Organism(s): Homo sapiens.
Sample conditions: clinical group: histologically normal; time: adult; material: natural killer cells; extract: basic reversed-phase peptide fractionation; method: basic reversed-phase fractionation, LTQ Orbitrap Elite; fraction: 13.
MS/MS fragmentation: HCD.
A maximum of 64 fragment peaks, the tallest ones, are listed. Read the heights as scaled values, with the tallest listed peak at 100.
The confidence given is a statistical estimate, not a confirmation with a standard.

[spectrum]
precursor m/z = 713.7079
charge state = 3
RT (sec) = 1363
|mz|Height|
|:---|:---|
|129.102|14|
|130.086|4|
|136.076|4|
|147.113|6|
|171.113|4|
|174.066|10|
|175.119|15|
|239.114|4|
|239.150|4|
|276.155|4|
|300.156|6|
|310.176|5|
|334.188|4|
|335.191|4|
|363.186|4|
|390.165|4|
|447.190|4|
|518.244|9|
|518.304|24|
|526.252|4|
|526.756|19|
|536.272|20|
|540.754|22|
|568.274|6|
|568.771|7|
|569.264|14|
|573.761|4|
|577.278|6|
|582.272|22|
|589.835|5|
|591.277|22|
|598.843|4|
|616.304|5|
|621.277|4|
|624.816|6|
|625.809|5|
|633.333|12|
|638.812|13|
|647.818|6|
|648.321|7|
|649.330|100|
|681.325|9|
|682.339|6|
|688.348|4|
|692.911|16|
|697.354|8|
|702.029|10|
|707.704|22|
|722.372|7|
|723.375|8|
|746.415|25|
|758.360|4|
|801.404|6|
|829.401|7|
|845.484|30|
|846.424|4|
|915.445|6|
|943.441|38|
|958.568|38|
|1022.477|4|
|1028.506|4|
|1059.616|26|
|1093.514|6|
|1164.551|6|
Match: VRDVAC[Carbamidomethyl]GANHTLVLDSQKR
Match probability: 99%
Modifications: carbamidomethylation on C6
Formula: C88H151N31O29S
Cleavages seen: 10 of 18
Neutral mass: 2138.102 Da
Residues the ladder does not order: V1-G7, S16-K18
Fragment matches: int VA (171.113); y1 (175.119); int HT (239.114); b2-NH3 (239.150); y4 (518.304); b10^2 (540.754); b11-H2O^2 (582.272); y10-H2O^2 (589.835); b11^2 (591.277); y10^2 (598.843); y5-NH3 (616.304); y5 (633.333); b12-H2O^2 (638.812); b12^2 (647.818); b12^2+i (648.321); b13-H2O^2 (688.348); b13^2 (697.354); prec-H2O^3 (707.704); y6 (746.415); b7 (758.360); a8 (801.404); b8 (829.401); y7 (845.484); a9 (915.445); b9 (943.441); y8 (958.568); y9 (1059.616)